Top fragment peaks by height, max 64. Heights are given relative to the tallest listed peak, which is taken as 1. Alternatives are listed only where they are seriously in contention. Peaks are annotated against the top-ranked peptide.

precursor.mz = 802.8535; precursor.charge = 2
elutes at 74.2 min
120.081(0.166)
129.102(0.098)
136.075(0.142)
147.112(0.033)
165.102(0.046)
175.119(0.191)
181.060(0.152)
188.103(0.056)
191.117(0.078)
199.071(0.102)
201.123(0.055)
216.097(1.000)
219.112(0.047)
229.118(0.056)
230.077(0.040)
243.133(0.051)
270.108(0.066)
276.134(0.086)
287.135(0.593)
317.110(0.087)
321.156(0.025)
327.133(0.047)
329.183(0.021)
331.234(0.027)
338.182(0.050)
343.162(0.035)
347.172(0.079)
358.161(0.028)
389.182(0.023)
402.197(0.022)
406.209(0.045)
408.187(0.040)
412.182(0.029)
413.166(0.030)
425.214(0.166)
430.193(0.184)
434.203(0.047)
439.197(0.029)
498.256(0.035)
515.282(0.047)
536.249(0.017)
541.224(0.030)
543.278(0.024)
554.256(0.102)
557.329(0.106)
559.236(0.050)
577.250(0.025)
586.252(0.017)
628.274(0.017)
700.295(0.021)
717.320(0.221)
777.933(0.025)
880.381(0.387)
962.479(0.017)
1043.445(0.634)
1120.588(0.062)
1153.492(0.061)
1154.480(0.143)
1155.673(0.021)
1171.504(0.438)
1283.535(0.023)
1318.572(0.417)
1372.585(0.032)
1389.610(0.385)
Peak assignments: 120.081 immonium F, 136.075 immonium Y, 175.119 y1, 188.103 a2, 191.117 internal-AF-CO, 199.071 b2-NH3, 216.097 b2, 219.112 internal-AF, 270.108 b3-NH3, 276.134 internal-FQ, 287.135 b3, 321.156 y2-NH3, 327.133 internal-YY, 338.182 y2, 347.172 internal-QAF, 406.209 a4, 408.187 y3-NH3, 425.214 y3, 434.203 b4, 439.197 internal-FQY, 536.249 y4-H2O, 554.256 y4, 577.250 y8-H2O++, 586.252 y8++, 700.295 y5-NH3, 717.320 y5, 880.381 y6, 1043.445 y7, 1153.492 y8-H2O, 1154.480 y8-NH3, 1171.504 y8, 1318.572 y9, 1372.585 y10-NH3, 1389.610 y10
Sequence: SQAFQYYYESYR
Confidence: 99%
Other possibilities: none in contention
Modified residues: none
Molecular formula: C75H97N17O23
Theoretical neutral mass: 1603.6943 Da
Error: -1.2 ppm
Bonds covered: 10 of 11
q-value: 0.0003
Order not fixed by the main ion series: S1-Q2

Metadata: The study's record names Homo sapiens and Mus musculus. Proteins were subjected to digestion with trypsin. The mass spectrometer was Orbitrap Exploris 480.